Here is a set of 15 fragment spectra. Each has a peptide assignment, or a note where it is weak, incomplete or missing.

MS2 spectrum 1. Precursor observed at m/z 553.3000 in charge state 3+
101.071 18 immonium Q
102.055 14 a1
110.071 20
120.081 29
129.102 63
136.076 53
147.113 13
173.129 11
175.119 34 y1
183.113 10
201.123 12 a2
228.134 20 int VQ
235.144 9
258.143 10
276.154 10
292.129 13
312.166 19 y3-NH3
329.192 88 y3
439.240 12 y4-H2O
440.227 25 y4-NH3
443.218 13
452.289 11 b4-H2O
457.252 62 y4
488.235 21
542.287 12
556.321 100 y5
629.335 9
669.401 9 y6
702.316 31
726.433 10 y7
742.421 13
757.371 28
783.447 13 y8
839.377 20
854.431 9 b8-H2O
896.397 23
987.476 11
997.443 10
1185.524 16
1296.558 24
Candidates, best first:
1. EVKLEESGGGLVQPGR via the M+3 peak	0.90
Calculated monoisotopic mass: 1653.8686 Da
Species: Mus musculus
Precursor neutral mass: 1656.878 Da (M+3 peak)

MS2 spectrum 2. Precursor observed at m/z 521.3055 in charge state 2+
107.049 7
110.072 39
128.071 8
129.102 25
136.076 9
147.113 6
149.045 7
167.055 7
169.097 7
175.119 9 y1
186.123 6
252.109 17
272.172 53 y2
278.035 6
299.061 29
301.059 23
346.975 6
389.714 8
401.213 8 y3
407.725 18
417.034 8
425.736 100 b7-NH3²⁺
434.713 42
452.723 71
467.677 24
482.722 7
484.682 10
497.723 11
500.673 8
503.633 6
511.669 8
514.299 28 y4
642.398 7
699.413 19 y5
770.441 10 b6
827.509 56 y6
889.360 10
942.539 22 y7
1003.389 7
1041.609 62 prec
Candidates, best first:
1. VDKK(cam)IEPR	0.65
2. VDK(cam)KIEPR	0.05
3. none of these	0.30
Positional isomers that this scan does not fully resolve.
Precursor neutral mass: 1040.596 Da

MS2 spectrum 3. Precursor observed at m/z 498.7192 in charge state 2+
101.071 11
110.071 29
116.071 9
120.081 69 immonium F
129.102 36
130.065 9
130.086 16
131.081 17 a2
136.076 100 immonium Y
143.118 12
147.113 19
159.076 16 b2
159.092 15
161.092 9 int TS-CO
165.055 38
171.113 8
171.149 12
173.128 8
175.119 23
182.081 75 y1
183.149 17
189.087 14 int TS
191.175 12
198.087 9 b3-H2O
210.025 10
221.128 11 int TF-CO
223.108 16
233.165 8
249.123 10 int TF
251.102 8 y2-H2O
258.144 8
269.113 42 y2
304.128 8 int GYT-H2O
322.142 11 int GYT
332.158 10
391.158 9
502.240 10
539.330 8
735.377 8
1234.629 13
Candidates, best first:
1. ASGYTFTSY	0.60
2. none of these	0.40
Precursor neutral mass: 995.424 Da

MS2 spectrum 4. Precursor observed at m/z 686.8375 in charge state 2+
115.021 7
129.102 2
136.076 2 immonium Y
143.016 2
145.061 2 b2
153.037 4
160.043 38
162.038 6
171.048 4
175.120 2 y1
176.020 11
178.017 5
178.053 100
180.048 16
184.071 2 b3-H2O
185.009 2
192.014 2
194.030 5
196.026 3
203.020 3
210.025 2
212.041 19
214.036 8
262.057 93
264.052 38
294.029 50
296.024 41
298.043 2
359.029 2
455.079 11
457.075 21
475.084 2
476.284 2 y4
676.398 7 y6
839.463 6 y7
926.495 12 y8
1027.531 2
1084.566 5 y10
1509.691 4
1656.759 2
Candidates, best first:
1. GSGSGTSYSLTISR	0.90
Calculated monoisotopic mass: 1371.6630 Da
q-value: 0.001
Precursor neutral mass: 1371.660 Da

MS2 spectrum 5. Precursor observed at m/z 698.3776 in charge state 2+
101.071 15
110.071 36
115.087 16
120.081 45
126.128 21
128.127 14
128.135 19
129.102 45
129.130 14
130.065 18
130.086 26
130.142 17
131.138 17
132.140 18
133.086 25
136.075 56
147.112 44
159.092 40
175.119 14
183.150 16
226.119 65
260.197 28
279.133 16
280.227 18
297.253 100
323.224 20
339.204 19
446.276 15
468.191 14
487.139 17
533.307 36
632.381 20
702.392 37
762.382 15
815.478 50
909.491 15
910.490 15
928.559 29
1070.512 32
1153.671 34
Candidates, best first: no peptide assigned
Precursor neutral mass: 1394.741 Da

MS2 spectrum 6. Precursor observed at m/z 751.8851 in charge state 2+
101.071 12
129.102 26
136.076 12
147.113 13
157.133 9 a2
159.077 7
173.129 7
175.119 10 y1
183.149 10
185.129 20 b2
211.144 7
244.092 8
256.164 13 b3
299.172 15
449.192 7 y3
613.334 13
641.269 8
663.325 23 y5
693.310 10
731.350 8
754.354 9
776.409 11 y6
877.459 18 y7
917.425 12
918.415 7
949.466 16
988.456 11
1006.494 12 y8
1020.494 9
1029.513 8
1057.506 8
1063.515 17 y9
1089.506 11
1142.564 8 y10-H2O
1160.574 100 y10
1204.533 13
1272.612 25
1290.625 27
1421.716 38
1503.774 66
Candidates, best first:
1. LAASPGETITINC(cam)R	0.99
Calculated monoisotopic mass: 1501.7559 Da
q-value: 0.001
Precursor neutral mass: 1501.756 Da

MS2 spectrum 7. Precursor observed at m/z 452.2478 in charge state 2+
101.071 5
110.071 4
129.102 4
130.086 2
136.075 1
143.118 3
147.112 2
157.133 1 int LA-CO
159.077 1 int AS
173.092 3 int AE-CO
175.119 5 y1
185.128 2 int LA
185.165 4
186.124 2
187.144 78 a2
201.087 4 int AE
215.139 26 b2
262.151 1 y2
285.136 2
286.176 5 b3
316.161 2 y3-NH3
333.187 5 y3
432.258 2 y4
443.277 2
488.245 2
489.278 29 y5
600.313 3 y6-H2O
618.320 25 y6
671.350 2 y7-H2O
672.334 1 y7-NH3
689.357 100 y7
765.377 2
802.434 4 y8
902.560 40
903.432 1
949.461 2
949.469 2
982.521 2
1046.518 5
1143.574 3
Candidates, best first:
1. TLAEGVASR	0.75
2. none of these	0.25
Precursor neutral mass: 902.481 Da

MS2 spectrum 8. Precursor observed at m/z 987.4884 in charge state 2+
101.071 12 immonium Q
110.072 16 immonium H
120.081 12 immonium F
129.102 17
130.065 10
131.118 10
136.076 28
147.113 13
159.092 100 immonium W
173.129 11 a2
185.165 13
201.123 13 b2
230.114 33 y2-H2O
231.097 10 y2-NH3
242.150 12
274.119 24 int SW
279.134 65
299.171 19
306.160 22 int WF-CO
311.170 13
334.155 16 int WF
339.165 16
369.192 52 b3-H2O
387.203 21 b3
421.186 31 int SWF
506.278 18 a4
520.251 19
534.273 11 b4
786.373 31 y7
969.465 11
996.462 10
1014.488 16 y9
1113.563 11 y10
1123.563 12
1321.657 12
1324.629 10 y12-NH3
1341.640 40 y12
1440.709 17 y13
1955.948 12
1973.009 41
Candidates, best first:
1. ISWFVNNVEVHTAQTQT	0.90
Calculated monoisotopic mass: 1972.9643 Da
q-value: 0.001
Precursor neutral mass: 1972.962 Da

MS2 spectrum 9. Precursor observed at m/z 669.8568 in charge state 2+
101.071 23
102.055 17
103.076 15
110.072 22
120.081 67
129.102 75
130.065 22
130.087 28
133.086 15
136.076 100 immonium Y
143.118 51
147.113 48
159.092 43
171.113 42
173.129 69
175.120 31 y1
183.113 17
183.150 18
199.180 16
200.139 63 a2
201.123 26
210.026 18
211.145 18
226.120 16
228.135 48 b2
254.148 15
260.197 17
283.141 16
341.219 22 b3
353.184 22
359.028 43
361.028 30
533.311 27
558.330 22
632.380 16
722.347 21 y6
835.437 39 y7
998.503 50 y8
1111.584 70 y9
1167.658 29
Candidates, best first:
1. NILYLQ(deam)MSSLR	0.65
2. NILYLEMSSLR	0.30
Another sequence also explains some of the peaks.
Precursor neutral mass: 1337.699 Da

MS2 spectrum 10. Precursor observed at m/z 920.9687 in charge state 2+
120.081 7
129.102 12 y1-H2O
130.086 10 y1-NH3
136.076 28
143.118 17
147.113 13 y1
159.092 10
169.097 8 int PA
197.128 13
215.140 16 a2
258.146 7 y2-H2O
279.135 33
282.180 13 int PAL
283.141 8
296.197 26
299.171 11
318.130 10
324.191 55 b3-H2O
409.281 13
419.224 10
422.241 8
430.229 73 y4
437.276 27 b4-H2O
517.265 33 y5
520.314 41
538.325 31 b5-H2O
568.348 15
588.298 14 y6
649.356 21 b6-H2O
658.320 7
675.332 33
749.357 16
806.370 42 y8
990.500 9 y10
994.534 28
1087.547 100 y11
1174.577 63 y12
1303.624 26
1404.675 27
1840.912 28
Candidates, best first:
1. EIVLTQ(-nh3)SPALM(ox)AASPGEK	0.40
2. none of these	0.60
Precursor neutral mass: 1839.923 Da

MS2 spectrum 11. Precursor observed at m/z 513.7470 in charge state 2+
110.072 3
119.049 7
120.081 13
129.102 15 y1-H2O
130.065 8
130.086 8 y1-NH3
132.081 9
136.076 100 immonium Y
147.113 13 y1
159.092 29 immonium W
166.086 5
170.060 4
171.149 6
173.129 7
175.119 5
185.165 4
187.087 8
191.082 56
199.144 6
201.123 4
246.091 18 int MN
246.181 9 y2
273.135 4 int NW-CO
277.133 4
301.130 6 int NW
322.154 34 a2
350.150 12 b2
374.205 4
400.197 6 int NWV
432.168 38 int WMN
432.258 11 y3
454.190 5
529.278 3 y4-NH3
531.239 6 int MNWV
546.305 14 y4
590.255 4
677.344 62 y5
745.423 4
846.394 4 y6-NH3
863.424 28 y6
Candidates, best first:
1. YWMNWVK	0.99
Calculated monoisotopic mass: 1025.4793 Da
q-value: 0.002
Precursor neutral mass: 1025.479 Da

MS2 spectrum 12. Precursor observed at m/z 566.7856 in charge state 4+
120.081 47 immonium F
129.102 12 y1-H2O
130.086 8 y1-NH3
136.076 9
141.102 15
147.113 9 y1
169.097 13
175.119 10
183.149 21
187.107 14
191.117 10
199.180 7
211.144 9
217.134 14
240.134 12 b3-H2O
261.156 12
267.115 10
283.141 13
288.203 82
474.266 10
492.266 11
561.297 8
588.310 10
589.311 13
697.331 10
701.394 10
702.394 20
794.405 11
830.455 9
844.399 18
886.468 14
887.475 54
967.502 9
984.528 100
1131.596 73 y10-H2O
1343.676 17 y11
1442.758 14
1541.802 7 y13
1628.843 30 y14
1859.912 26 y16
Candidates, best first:
1. GSLFAC(cam)SVVH(cam)EGLHNHLTTK	0.15
2. GSLFAC(cam)SVVHEGLHNH(cam)LTTK	0.10
3. GSLFAC(cam)SVVHEGLH(cam)NHLTTK	0.10
4. none of these	0.65
Positional isomers that this scan does not fully resolve.
Precursor neutral mass: 2263.113 Da

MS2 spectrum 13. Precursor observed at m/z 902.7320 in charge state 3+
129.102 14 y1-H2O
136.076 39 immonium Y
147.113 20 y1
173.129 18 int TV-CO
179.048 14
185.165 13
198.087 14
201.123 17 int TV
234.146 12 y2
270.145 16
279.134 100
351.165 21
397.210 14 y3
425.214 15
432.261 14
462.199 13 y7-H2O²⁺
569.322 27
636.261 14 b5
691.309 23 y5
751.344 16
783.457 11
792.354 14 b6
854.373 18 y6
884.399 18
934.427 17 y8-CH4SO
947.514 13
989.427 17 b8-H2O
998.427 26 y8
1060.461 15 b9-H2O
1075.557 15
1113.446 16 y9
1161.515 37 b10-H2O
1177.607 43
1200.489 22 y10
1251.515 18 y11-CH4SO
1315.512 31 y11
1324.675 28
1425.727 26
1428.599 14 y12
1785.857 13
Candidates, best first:
1. TEQNYK(fo)NTATVLDSDGSYFM(ox)YSK	0.90
Calculated monoisotopic mass: 2705.1803 Da
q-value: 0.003
Precursor neutral mass: 2705.174 Da

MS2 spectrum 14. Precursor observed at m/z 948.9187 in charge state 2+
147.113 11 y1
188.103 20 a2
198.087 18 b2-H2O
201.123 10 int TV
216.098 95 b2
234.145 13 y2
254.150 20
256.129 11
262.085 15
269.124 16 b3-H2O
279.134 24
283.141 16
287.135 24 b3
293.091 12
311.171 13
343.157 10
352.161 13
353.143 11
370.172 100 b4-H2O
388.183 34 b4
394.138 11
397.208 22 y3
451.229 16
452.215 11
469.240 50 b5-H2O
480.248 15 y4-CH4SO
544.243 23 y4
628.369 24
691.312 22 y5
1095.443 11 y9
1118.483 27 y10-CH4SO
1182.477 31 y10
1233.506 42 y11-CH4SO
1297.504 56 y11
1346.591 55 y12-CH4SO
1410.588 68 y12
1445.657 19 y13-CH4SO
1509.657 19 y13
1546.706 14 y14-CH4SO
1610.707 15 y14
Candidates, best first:
1. NTATVLDSD(-h2o)GSYFM(ox)YSK	0.45
2. NTATVLDSDGS(-h2o)YFM(ox)YSK	0.35
3. none of these	0.20
Positional isomers that this scan does not fully resolve.
Precursor neutral mass: 1895.823 Da

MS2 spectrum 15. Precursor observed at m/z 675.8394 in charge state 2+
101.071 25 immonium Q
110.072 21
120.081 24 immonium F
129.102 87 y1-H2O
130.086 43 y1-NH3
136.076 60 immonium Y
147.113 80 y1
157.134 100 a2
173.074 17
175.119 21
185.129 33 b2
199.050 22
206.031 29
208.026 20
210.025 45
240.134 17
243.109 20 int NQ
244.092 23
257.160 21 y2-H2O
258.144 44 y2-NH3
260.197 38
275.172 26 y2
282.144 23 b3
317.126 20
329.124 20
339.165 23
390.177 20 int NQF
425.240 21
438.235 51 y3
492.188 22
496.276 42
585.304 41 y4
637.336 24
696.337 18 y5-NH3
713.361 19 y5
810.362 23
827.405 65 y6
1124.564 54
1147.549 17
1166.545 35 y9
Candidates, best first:
1. ALN(-nh3)EINQFYQK	0.75
2. none of these	0.25
Precursor neutral mass: 1349.664 Da

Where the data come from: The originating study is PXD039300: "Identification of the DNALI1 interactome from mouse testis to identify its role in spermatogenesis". The sample material stems from Mus musculus. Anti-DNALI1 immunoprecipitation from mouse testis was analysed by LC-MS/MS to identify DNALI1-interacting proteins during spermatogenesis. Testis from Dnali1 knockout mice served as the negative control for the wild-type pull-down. enzyme=trypsin. The software merged each recognised isotope cluster into one peak at charge 1.